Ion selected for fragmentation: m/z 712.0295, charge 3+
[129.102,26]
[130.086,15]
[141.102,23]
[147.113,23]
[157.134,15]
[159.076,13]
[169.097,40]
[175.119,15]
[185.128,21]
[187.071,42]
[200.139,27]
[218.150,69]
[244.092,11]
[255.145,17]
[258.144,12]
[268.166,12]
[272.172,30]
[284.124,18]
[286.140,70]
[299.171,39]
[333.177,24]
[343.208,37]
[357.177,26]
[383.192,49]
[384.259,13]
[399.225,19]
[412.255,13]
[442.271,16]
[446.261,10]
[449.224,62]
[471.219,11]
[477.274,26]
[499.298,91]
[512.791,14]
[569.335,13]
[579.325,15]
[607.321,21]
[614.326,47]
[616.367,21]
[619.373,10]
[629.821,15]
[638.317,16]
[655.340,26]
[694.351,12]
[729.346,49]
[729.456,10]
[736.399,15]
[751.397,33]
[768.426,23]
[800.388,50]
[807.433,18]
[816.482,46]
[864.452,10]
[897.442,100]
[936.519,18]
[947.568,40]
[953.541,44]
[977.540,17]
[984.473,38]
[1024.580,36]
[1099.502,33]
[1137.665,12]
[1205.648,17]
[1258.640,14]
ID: LANIQDLPAVDSPADDGVAPR (confidence 0.99)
Elemental formula: C91H148N26O33; Mass error: -1.7 ppm; Cleavages seen: 16 of 20; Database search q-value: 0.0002; Organism: Mycobacterium tuberculosis; Precursor neutral mass: 2133.067 Da; Order taken from the database: L1-A2, Q5-D6, P8-A9, G17-V18
Fragment matches: y1 (175.119) | y2 (272.172) | y3 (343.208) | y5 (499.298) | y6 (614.326) | y7 (729.346) | y8 (800.388) | y9 (897.442) | y9++ (449.224) | y10 (984.473) | y11 (1099.502) | b2 (185.128) | b3 (299.171) | b4 (412.255) | b6 (655.340) | b7 (768.426) | b9 (936.519) | y2-NH3 (255.145) | b6-NH3 (638.317) | b7-NH3 (751.397) | a2 (157.134) | a4 (384.259) | internal PA-CO (141.102) | internal PA (169.097) | internal QD (244.092) | internal PAV (268.166) | internal PAD (284.124) | internal IQD (357.177) | internal PAVD (383.192) | internal NIQD (471.219)
Probably co-isolated: GEVLAHSLGLLDAK, charge 2, m/z 711.90; its peaks: y1 (147.113) | b2 (187.071) | y2 (218.150) | b3 (286.140) | y3 (333.177) | b4 (399.225) | y4 (446.261) | b6 (607.321) | y6 (616.367) | b7 (694.351) | y7 (729.456) | b8 (807.433) | y8 (816.482) | b9 (864.452) | y9 (953.541) | b10 (977.540) | y10 (1024.580) | y11 (1137.665) | b12 (1205.648)

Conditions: The sample derives from Mycobacterium tuberculosis TBR27. Membrane domains of Mycobacterium tuberculosis were separated by sucrose density gradient into the inner membrane domain (IMD) and the conventional plasma membrane-cell wall fraction (PM-CW). Proteomes were compared in biological triplicates. A separate IP experiment used PyrD-HA to purify IMD vesicles, with wild-type as negative control. Conditions of this sample: material: inner membrane domain fraction; medium: Middlebrook 7H9 with OADC. Digestion: trypsin. Recorded on Q Exactive.